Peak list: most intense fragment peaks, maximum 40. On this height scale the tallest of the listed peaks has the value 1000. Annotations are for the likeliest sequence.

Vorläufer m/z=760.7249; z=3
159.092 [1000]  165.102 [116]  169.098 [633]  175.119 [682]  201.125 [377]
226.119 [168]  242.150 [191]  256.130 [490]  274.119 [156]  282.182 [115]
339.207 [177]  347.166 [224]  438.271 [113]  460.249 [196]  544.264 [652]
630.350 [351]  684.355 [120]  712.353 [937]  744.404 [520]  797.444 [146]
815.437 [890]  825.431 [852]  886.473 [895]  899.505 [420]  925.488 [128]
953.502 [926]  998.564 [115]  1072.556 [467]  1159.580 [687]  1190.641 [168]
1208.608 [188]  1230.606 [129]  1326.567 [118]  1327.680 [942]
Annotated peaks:
m/z 175.12: y1
m/z 347.17: y3
m/z 460.25: y4
m/z 630.35: y6
m/z 744.40: y7
m/z 815.44: y8
m/z 886.47: y9
m/z 1072.56: y10
m/z 1159.58: y11
m/z 1230.61: y12
m/z 1327.68: y13
m/z 544.26: b4
m/z 712.35: b6
m/z 825.43: b7
m/z 953.50: b8
m/z 1208.61: b11
m/z 684.36: a6
m/z 797.44: a7
m/z 169.10: int. PA
m/z 226.12: int. QP
m/z 242.15: int. IQ
m/z 256.13: int. PAS
m/z 274.12: int. SW
m/z 282.18: int. PAI
m/z 159.09: W immonium
Candidate sequences:
1. SRWNPAIQPASWAANGLLGDR (prob. 99%)
Precursor mass error: -1.3 ppm
Explained intensity: 88%
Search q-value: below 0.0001
Observed mass: 2279.153 Da
Stretches of unproven order: S1-N4, P5-A6, G16-L17, G19-D20

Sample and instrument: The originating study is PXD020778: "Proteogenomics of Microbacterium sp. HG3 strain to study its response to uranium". The material is from Microbacterium sp. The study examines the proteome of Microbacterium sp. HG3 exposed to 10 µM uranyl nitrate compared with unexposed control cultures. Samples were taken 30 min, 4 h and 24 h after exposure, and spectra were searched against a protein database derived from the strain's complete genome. Recorded for this sample: strain: HG3. Digestion of the proteins employed trypsin. Spectra from Q Exactive HF.